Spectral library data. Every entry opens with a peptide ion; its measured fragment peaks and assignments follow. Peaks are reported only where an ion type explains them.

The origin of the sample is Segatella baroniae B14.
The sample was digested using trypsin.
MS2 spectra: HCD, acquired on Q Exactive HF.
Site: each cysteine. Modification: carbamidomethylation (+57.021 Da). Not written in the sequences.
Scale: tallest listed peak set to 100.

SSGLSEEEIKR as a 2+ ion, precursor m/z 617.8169
86.097; I=43 = immonium L/I
102.056; I=8 = immonium E
143.118; I=14 = int GL-CO
147.076; I=16 = a2
157.061; I=7 = b2-H2O
171.112; I=4 = int GL
175.071; I=11 = b2
175.119; I=22 = y1
201.123; I=4 = int LS
214.082; I=40 = b3-H2O
232.093; I=34 = b3
240.134; I=5 = int SGL-H2O
258.144; I=8 = int SGL
303.213; I=8 = y2
317.182; I=21 = a4
345.177; I=8 = b4
416.298; I=9 = y3
445.732; I=17 = y7(2+)
502.277; I=9 = y8(2+)
521.780; I=4 = y9-H2O(2+)
530.785; I=25 = y9(2+)
545.340; I=13 = y4
574.301; I=14 = y10(2+)
608.812; I=10 = precursor-H2O(2+)
674.384; I=25 = y5
803.425; I=28 = y6
872.450; I=6 = y7-H2O
873.433; I=5 = y7-NH3
890.458; I=100 = y7
1003.542; I=8 = y8
1060.562; I=22 = y9
Match confidence: 99%